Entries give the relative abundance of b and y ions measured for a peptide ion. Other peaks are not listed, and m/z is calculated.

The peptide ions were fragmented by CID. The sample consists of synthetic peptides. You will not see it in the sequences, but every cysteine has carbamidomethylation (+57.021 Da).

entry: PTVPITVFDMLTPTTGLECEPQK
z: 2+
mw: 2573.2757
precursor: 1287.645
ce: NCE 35
peaks:
- [372.224, 1, "y_3"]
- [508.313, 1, "b_5"]
- [609.361, 1, "b_6"]
- [661.297, 2, "y_5"]
- [708.429, 2, "b_7"]
- [790.340, 4, "y_6"]
- [855.497, 2, "b_8"]
- [903.424, 2, "y_7"]
- [960.445, 7, "y_8"]
- [970.524, 5, "b_9"]
- [983.468, 3, "y_17²⁺"]
- [1061.493, 4, "y_9"]
- [1101.565, 3, "b_10"]
- [1139.061, 8, "y_20²⁺"]
- [1162.541, 3, "y_10"]
- [1188.595, 2, "y_21²⁺"]
- [1214.649, 5, "b_11"]
- [1259.594, 100, "y_11"]
- [1315.697, 3, "b_12"]
- [1360.641, 49, "y_12"]
- [1473.725, 16, "y_13"]
- [1604.766, 14, "y_14"]
- [1719.793, 11, "y_15"]
- [1784.950, 1, "b_17"]
- [1866.861, 20, "y_16"]
- [1913.993, 1, "b_18"]
- [1965.930, 4, "y_17"]

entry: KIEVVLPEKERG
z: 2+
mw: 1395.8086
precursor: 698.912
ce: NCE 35
peaks:
- [232.140, 2, "y_2"]
- [242.186, 1, "b_2"]
- [341.729, 4, "b_6²⁺"]
- [358.190, 2, "y_6²⁺"]
- [361.183, 1, "y_3"]
- [371.229, 4, "b_3"]
- [454.776, 1, "b_8²⁺"]
- [464.267, 2, "y_8²⁺"]
- [470.297, 7, "b_4"]
- [489.278, 12, "y_4"]
- [513.801, 5, "y_9²⁺"]
- [569.366, 24, "b_5"]
- [578.322, 35, "y_10²⁺"]
- [583.345, 3, "b_10²⁺"]
- [618.321, 3, "y_5"]
- [634.864, 40, "y_11²⁺"]
- [661.396, 13, "b_11²⁺"]
- [682.450, 36, "b_6"]
- [715.373, 100, "y_6"]
- [828.457, 59, "y_7"]
- [908.545, 6, "b_8"]
- [927.526, 51, "y_8"]
- [1026.594, 22, "y_9"]
- [1155.637, 26, "y_10"]
- [1165.683, 2, "b_10"]
- [1268.721, 6, "y_11"]

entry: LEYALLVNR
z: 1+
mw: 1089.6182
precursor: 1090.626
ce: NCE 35
peaks:
- [388.230, 2, "y_3"]
- [406.197, 4, "b_3"]
- [477.234, 8, "b_4"]
- [501.314, 3, "y_4"]
- [590.318, 14, "b_5"]
- [614.398, 3, "y_5"]
- [685.436, 5, "y_6"]
- [703.403, 9, "b_6"]
- [802.471, 4, "b_7"]
- [848.499, 100, "y_7"]
- [977.541, 2, "y_8"]

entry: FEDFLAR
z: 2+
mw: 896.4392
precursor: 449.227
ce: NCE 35
peaks:
- [175.119, 2, "y_1"]
- [246.156, 6, "y_2"]
- [277.118, 45, "b_2"]
- [359.240, 9, "y_3"]
- [392.145, 10, "b_3"]
- [506.309, 12, "y_4"]
- [539.214, 3, "b_4"]
- [621.336, 100, "y_5"]
- [652.298, 3, "b_5"]
- [723.335, 1, "b_6"]
- [750.378, 7, "y_6"]

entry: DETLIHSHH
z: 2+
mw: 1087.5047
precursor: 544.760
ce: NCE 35
peaks:
- [156.077, 33, "y_1"]
- [245.077, 16, "b_2"]
- [259.117, 5, "y_4²⁺"]
- [293.136, 10, "y_2"]
- [315.659, 6, "y_5²⁺"]
- [346.124, 16, "b_3"]
- [355.179, 5, "b_6²⁺"]
- [372.201, 10, "y_6²⁺"]
- [380.168, 27, "y_3"]
- [398.695, 7, "b_7²⁺"]
- [422.725, 51, "y_7²⁺"]
- [459.209, 31, "b_4"]
- [467.225, 13, "b_8²⁺"]
- [487.246, 53, "y_8²⁺"]
- [517.227, 100, "y_4"]
- [572.293, 11, "b_5"]
- [630.311, 49, "y_5"]
- [709.352, 28, "b_6"]
- [743.395, 19, "y_6"]
- [796.384, 6, "b_7"]
- [844.442, 20, "y_7"]
- [933.442, 65, "b_8"]

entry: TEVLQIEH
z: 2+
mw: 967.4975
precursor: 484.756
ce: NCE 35
peaks:
- [156.077, 2, "y_1"]
- [231.098, 66, "b_2"]
- [285.119, 5, "y_2"]
- [330.166, 29, "b_3"]
- [369.711, 5, "y_6²⁺"]
- [398.203, 15, "y_3"]
- [434.232, 2, "y_7²⁺"]
- [443.250, 12, "b_4"]
- [526.262, 23, "y_4"]
- [571.309, 6, "b_5"]
- [639.346, 59, "y_5"]
- [684.393, 3, "b_6"]
- [738.414, 100, "y_6"]
- [813.435, 2, "b_7"]

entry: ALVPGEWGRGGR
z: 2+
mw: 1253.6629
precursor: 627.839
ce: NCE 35
peaks:
- [185.128, 4, "b_2"]
- [284.197, 7, "b_3"]
- [289.162, 4, "y_3"]
- [344.686, 13, "y_6²⁺"]
- [409.207, 2, "y_7²⁺"]
- [486.244, 100, "y_9²⁺"]
- [502.284, 2, "y_5"]
- [535.778, 14, "y_10²⁺"]
- [567.314, 3, "b_6"]
- [592.320, 3, "y_11²⁺"]
- [688.364, 14, "y_6"]
- [810.414, 2, "b_8"]
- [817.406, 1, "y_7"]
- [874.428, 3, "y_8"]
- [966.516, 3, "b_9"]
- [971.481, 29, "y_9"]
- [1070.549, 1, "y_10"]
- [1080.558, 5, "b_11"]

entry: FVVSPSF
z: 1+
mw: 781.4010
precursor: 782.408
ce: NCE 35
peaks:
- [247.144, 3, "b_2"]
- [253.118, 6, "y_2"]
- [346.213, 2, "b_3"]
- [350.171, 100, "y_3"]
- [433.245, 20, "b_4"]
- [437.203, 45, "y_4"]
- [530.297, 5, "b_5"]
- [536.271, 45, "y_5"]
- [617.329, 17, "b_6"]
- [635.340, 2, "y_6"]

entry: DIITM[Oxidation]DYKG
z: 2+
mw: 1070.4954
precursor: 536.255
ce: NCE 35
peaks:
- [204.134, 8, "y_2"]
- [229.118, 43, "b_2"]
- [342.202, 23, "b_3"]
- [367.198, 9, "y_3"]
- [422.199, 45, "y_7²⁺"]
- [443.250, 8, "b_4"]
- [482.225, 5, "y_4"]
- [498.739, 44, "b_8²⁺"]
- [590.285, 4, "b_5"]
- [629.260, 10, "y_5"]
- [705.312, 8, "b_6"]
- [730.308, 69, "y_6"]
- [843.392, 100, "y_7"]
- [868.376, 28, "b_7"]

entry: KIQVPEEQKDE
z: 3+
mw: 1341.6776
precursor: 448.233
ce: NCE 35
peaks:
- [148.060, 3, "y_1"]
- [242.186, 2, "b_2"]
- [260.124, 4, "y_4²⁺"]
- [263.087, 2, "y_2"]
- [283.687, 10, "b_5²⁺"]
- [324.645, 12, "y_5²⁺"]
- [348.208, 18, "b_6²⁺"]
- [370.245, 24, "b_3"]
- [391.182, 11, "y_3"]
- [412.729, 14, "b_7²⁺"]
- [437.693, 100, "y_7²⁺"]
- [469.313, 92, "b_4"]
- [476.759, 4, "b_8²⁺"]
- [487.227, 38, "y_8²⁺"]
- [519.241, 29, "y_4"]
- [540.806, 1, "b_9²⁺"]
- [551.257, 3, "y_9²⁺"]
- [566.366, 2, "b_5"]
- [598.320, 24, "b_10²⁺"]
- [607.799, 3, "y_10²⁺"]
- [648.284, 28, "y_5"]
- [695.409, 14, "b_6"]
- [777.326, 5, "y_6"]
- [824.451, 2, "b_7"]
- [874.379, 2, "y_7"]

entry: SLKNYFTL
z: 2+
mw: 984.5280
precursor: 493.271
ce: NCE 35
peaks:
- [201.123, 22, "b_2"]
- [233.150, 59, "y_2"]
- [329.218, 5, "b_3"]
- [377.200, 3, "b_6²⁺"]
- [380.218, 16, "y_3"]
- [427.724, 100, "b_7²⁺"]
- [443.261, 5, "b_4"]
- [449.755, 2, "y_7²⁺"]
- [543.281, 2, "y_4"]
- [606.325, 21, "b_5"]
- [657.324, 7, "y_5"]
- [753.393, 83, "b_6"]
- [785.419, 75, "y_6"]
- [854.441, 74, "b_7"]

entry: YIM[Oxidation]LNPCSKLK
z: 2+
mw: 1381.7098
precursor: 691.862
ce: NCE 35
peaks:
- [260.197, 5, "y_2"]
- [277.155, 9, "b_2"]
- [388.292, 2, "y_3"]
- [424.190, 37, "b_3"]
- [475.324, 5, "y_4"]
- [537.274, 10, "b_4"]
- [553.788, 66, "y_9²⁺"]
- [562.267, 3, "b_9²⁺"]
- [610.331, 17, "y_10²⁺"]
- [618.809, 2, "b_10²⁺"]
- [635.354, 6, "y_5"]
- [651.317, 30, "b_5"]
- [732.407, 100, "y_6"]
- [846.450, 49, "y_7"]
- [908.400, 3, "b_7"]
- [959.534, 39, "y_8"]
- [995.432, 2, "b_8"]
- [1106.570, 24, "y_9"]
- [1123.527, 5, "b_9"]
- [1219.654, 1, "y_10"]
- [1236.612, 14, "b_10"]

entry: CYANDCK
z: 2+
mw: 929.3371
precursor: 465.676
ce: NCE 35
peaks:
- [147.113, 2, "y_1"]
- [268.610, 1, "y_4²⁺"]
- [304.129, 1, "y_5²⁺"]
- [307.143, 64, "y_2"]
- [324.101, 30, "b_2"]
- [385.661, 4, "y_6²⁺"]
- [395.138, 19, "b_3"]
- [422.170, 10, "y_3"]
- [509.181, 4, "b_4"]
- [536.213, 28, "y_4"]
- [607.250, 100, "y_5"]
- [624.208, 42, "b_5"]
- [770.314, 5, "y_6"]
- [784.239, 4, "b_6"]